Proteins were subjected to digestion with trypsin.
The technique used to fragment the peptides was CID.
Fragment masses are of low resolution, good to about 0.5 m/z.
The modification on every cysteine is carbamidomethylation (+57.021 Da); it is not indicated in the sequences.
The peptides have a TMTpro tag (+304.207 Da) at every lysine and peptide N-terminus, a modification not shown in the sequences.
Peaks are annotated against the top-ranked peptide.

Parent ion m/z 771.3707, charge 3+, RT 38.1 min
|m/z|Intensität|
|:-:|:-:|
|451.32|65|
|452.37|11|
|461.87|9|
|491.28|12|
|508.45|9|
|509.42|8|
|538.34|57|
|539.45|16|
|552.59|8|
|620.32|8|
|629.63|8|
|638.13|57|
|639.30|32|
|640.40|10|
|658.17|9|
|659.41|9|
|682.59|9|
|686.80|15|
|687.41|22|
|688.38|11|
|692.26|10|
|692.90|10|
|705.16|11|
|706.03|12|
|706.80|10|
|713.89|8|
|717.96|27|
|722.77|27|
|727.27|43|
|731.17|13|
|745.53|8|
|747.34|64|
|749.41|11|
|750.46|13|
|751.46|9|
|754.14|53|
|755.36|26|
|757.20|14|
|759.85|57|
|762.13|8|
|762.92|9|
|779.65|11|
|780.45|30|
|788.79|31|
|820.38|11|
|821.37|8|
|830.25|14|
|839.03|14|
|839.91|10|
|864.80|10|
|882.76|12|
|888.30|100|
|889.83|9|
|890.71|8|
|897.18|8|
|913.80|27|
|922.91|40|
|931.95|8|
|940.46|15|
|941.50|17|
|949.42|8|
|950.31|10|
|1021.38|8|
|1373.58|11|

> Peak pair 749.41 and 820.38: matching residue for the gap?
Difference 70.97, in line with alanine (A) (residue mass 71.04).

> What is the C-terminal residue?
Lysine (K)

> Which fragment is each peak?
y1 +K 451.32
y2 +S 538.34
y5 +WDT 940.46
y8++ +S[+79.9663]QQ 682.59
y9++ +E 747.34
b2 +VS 491.28
b3 +E 620.32
b4 +E 749.41
b5 +A 820.38
b6 +E 949.42
b9++ +S[+79.9663]QQ 686.80
b12++ +WDT 888.30
b9-H3PO4++ 638.13
b11-H3PO4++ 788.79
b12-H3PO4++ 839.03
y1 isotope 452.37
y2 isotope 539.45

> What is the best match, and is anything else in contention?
{"VSEEAES[+79.9663]QQWDTSK": "confident"}